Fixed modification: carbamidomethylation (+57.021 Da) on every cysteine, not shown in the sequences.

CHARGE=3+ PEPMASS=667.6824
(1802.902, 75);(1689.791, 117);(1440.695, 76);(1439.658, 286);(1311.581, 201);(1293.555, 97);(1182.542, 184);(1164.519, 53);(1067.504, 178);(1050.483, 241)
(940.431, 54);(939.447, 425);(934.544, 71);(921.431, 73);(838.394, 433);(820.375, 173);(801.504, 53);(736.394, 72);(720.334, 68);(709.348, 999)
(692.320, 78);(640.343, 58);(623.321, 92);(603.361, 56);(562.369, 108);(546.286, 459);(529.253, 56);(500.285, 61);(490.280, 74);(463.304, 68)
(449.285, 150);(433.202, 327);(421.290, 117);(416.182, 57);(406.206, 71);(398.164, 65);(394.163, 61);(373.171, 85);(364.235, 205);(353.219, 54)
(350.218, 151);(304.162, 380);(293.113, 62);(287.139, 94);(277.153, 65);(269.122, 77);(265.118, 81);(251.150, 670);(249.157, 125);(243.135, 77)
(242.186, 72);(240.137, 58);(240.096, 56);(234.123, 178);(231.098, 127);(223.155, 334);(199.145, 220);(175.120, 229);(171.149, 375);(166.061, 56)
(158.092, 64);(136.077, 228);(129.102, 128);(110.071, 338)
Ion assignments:
mz,ion
110.07,immonium H
136.08,immonium Y
158.09,y1-NH3
171.15,a2
175.12,y1
199.15,b2
223.16,int(LH-CO)
231.10,int(TE)
242.19,int(LK)
243.14,int(LE)
251.15,int(LH)
265.12,int(EY-CO)
277.15,int(YL)
287.14,y2-NH3
293.11,int(EY)
304.16,y2
350.22,int(VLH)
364.24,int(LHL)
373.17,int(KED)
394.16,int(TEY)
416.18,y3-NH3
421.29,a4
433.20,y3
449.29,b4
463.30,int(VLHL)
529.25,y4-NH3
546.29,y4
562.37,b5
692.32,y5-NH3
709.35,y5
720.33,y11++
801.50,b7-H2O
820.38,y6-H2O
838.39,y6
921.43,y7-H2O
934.54,b8
939.45,y7
1050.48,y8-NH3
1067.50,y8
1164.52,y9-H2O
1182.54,y9
1293.56,y10-H2O
1311.58,y10
1439.66,y11
1689.79,y13
1802.90,y14
Candidates: {"VVLHLKEDQTEYLEER": "very high, 99%"}
Calculated monoisotopic mass: 2000.0215 Da | Error: +1.9 ppm | Observed mass: 2000.025 Da | Residues the ladder does not order: none

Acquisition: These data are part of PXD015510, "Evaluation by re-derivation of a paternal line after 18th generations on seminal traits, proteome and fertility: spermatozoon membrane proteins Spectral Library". Organism(s): Oryctolagus cuniculus cuniculus. The sample: strain: paternal line R; material: spermatozoa. Peptides were generated by digestion with trypsin. For these measurements the instrument was TripleTOF 5600.